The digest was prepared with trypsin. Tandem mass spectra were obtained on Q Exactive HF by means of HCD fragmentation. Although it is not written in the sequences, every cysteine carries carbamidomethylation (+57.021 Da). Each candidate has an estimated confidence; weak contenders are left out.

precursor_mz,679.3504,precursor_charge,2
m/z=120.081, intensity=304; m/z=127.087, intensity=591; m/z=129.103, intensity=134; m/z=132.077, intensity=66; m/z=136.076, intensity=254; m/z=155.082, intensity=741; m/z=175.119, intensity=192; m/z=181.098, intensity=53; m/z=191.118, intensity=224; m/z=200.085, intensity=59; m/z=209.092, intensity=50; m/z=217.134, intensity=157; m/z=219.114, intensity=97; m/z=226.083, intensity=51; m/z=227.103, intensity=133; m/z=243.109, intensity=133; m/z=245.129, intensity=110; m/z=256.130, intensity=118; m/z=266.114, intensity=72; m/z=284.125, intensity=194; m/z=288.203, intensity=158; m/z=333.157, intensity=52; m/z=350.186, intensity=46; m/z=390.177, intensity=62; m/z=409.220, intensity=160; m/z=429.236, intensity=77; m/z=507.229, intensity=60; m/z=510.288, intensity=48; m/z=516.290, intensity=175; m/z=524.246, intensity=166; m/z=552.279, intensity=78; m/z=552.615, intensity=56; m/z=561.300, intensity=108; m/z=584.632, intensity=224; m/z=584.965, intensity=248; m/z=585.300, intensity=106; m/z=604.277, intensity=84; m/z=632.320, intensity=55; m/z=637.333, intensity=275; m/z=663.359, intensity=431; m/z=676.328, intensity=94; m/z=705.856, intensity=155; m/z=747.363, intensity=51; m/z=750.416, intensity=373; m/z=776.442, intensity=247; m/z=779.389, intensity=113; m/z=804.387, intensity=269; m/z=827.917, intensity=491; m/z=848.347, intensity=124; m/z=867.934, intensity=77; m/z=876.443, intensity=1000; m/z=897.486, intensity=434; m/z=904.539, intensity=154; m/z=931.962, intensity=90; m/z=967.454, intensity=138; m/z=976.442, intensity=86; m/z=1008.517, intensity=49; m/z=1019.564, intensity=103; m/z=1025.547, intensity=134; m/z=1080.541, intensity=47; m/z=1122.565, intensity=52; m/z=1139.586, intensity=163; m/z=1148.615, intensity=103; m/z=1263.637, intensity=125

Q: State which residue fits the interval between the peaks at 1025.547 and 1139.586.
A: Gap: 114.039 | Match: asparagine (N) | Residue mass: 114.043

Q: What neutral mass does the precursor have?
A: That works out to 1356.686 Da: (m/z − 1.00728) × 2.

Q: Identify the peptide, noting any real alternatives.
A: AFNQFLLDSFR (confidence 0.99)

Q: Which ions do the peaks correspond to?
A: y1 (175.119), y3 (409.220), y4 (524.246), y5 (637.333), y6 (750.416), y7 (897.486), y8 (1025.547), y9 (1139.586), b2 (219.114), b3 (333.157), y8-NH3 (1008.517), y9-NH3 (1122.565), a2 (191.118), int FNQ (390.177), int LLDS (429.236), immonium F (120.081)

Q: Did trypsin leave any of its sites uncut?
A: Missed sites: 0.